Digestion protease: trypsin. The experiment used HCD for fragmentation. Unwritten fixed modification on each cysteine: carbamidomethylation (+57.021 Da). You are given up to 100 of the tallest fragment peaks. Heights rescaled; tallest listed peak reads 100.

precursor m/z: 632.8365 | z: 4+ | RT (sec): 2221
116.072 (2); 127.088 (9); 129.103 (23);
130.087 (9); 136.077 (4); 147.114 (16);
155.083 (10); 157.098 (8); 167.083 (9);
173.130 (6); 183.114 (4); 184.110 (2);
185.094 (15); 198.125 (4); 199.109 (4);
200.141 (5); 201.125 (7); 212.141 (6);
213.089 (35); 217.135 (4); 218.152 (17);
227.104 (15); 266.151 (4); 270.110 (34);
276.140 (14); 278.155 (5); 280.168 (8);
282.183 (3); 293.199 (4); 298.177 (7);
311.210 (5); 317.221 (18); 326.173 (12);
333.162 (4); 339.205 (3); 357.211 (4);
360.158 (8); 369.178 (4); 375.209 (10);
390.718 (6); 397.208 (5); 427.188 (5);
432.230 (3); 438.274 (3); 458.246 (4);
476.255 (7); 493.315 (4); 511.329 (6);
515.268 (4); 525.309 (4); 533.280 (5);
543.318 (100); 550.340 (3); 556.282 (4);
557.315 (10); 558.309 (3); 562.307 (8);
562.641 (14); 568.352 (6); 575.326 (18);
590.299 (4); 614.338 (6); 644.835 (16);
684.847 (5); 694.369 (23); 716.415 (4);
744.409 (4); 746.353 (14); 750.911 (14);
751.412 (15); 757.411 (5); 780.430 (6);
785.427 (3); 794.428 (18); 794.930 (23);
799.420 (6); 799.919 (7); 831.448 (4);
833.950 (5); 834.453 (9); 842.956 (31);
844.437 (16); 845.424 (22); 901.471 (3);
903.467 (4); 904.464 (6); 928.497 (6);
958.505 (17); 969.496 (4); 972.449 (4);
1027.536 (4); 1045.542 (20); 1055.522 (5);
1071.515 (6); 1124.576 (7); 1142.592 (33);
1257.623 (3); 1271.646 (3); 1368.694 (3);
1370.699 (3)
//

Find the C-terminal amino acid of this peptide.
Lysine (K)

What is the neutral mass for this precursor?
2527.317 Da; that is (m/z − 1.00728) times 4.

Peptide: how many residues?
23 residues long.

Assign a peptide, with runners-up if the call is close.
M(+15.99)KVTVGPDPSLVYRPDVDPEVAK
ID confidence: near certain

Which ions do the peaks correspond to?
GP-CO internal	127.09
y1-H2O	129.10
y1-NH3	130.09
immonium Y	136.08
y1	147.11
GP internal	155.08
VG internal	157.10
PS-H2O internal	167.08
PS internal	185.09
PE-CO internal	199.11
y2-H2O	200.14
y2-NH3	201.13
b2-CH4SO	212.14
PD internal	213.09
y2	218.15
PE internal	227.10
GPD internal	270.11
b2	276.14
PSL-H2O internal	280.17
PSL internal	298.18
b3-CH4SO	311.21
y3	317.22
PEV internal	326.17
VGPD internal	369.18
b3	375.21
PDVD internal	427.19
b4-H2O	458.25
b4	476.26
b5-CH4SO	511.33
y5-H2O	525.31
y5	543.32
b5-H2O	557.32
y15³⁺	562.31
y15³⁺ isotope	562.64
b6-CH4SO	568.35
b5	575.33
b6-H2O	614.34
y11²⁺	644.84
y12²⁺	694.37
PSLVYR internal	716.42
y13²⁺	750.91
y13²⁺ isotope	751.41
y7	757.41
b8-CH4SO	780.43
y14-H2O²⁺	785.43
y14²⁺	794.43
y14²⁺ isotope	794.93
y15-H2O²⁺	833.95
y15-H2O²⁺ isotope	834.45
y15²⁺	842.96
b8	844.44
y9	969.50
b11-NH3	1124.58
y11-NH3	1271.65
y12-NH3	1370.70

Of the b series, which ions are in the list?
b2, b3, b4, b5 and b8.